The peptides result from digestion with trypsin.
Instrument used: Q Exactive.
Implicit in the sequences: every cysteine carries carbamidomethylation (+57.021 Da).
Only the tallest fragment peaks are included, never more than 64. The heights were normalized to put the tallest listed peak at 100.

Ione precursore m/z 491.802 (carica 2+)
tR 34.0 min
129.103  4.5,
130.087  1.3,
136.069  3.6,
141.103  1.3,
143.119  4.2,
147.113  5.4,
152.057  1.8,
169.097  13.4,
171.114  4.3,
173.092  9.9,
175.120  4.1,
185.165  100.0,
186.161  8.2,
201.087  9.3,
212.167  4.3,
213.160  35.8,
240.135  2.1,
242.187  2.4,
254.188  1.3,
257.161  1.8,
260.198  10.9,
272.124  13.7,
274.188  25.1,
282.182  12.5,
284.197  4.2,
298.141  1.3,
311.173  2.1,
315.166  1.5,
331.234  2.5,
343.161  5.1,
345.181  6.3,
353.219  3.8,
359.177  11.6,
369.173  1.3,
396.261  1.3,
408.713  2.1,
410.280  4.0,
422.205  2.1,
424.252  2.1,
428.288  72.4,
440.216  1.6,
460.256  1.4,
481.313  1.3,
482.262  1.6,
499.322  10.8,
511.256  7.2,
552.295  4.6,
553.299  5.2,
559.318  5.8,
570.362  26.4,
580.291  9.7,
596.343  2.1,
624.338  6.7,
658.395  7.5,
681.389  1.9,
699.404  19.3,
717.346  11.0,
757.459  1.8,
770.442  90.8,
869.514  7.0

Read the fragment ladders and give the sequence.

Charge 2+ and m/z 491.802 put the neutral mass of the precursor at 981.589 Da.

y-ion ladder, read starting at the C-terminus, from H2O plus a proton (19.018):
y1 147.113: +128.095 = K
y2 260.198: +113.085 = L/I
y3 331.234: +71.036 = A
y4 428.288: +97.054 = P
y5 499.322: +71.034 = A
y6 570.362: +71.040 = A
y7 699.404: +129.042 = E
y8 770.442: +71.038 = A
y9 869.514: +99.072 = V
Step from the final y ion to the whole peptide (MH+): 113.08 = L/I

The b ladder begins at 1.007 (a proton) and is read from the N-terminus:
b2 213.160: +212.153 = a gap (could be L/I + V, in either order)
b3 284.197: +71.037 = A

Record: peptide LVAEAAPALK, matched; mass 981.586 Da, calculated. These steps cannot tell L from I.

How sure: high, 99%
Assignments: 129.103 is y1-H2O; 130.087 is y1-NH3; 141.103 is AP-CO internal; 143.119 is VA-CO internal; 147.113 is y1; 169.097 is AP internal; 171.114 is VA internal; 173.092 is AE-CO internal; 185.165 is a2; 201.087 is AE internal; 213.160 is b2; 240.135 is AAP internal; 242.187 is y2-H2O; 260.198 is y2; 272.124 is AEA internal; 282.182 is PAL internal; 284.197 is b3; 311.173 is AAPA internal; 331.234 is y3; 343.161 is AEAA internal; 353.219 is APAL internal; 410.280 is y4-H2O; 428.288 is y4; 499.322 is y5; 570.362 is y6; 681.389 is y7-H2O; 699.404 is y7; 770.442 is y8; 869.514 is y9
Likely interfering peptide: RPYYHVVVADVR, 3+, precursor 491.94. Ions: 175.120 is y1; 274.188 is y2; 460.256 is y4; 559.318 is y5; 580.291 is b4; 717.346 is b5; 757.459 is y7